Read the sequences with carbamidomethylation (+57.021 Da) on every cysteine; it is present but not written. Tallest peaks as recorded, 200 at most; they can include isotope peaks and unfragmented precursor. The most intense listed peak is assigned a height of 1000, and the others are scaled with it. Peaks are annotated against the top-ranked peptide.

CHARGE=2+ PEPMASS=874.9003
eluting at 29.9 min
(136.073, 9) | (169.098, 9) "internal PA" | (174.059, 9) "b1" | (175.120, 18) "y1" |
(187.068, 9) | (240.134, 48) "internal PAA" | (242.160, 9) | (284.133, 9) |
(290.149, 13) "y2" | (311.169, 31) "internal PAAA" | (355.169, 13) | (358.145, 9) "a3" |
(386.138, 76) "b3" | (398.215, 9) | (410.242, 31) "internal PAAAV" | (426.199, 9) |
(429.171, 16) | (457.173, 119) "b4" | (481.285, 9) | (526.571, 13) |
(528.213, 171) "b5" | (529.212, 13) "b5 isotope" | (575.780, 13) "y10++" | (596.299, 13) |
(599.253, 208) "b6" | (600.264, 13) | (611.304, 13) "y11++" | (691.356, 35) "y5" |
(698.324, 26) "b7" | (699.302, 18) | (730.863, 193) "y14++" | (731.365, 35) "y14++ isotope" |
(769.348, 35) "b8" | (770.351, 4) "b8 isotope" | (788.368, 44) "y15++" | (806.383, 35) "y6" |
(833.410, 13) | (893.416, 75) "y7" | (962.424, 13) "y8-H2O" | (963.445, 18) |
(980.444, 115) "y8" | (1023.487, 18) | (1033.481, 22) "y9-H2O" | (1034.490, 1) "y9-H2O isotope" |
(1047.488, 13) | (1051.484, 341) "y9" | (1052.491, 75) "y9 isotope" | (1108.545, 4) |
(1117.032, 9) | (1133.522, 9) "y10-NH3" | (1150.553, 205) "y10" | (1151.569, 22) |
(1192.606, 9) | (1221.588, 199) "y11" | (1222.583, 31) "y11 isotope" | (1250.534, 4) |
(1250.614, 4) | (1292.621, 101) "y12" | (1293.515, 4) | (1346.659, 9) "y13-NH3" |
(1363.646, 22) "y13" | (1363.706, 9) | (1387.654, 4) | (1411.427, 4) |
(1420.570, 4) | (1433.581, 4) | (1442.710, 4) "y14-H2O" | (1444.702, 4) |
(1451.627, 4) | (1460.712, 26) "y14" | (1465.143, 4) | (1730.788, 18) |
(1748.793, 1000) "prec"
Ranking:
- [Acetyl]-MDPAAAVASSDCIKDR | 0.99
Chemical formula: C70H117N21O27S2; Calculated mass: 1747.7869 Da; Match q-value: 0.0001; Protein: Acetyl-CoA acetyltransferase (CEY00_Acc19167, A0A2R6QEB7); Location: 1-16; Order not fixed by the main ion series: C12-K14

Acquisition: Sample from Actinidia chinensis. The sample: material: extracellular vesicles from pollen; treatment: germinated pollen; medium: germination medium (10% sucrose, boric acid, calcium nitrate). The digest was prepared with trypsin. The measurements were made on TripleTOF 6600.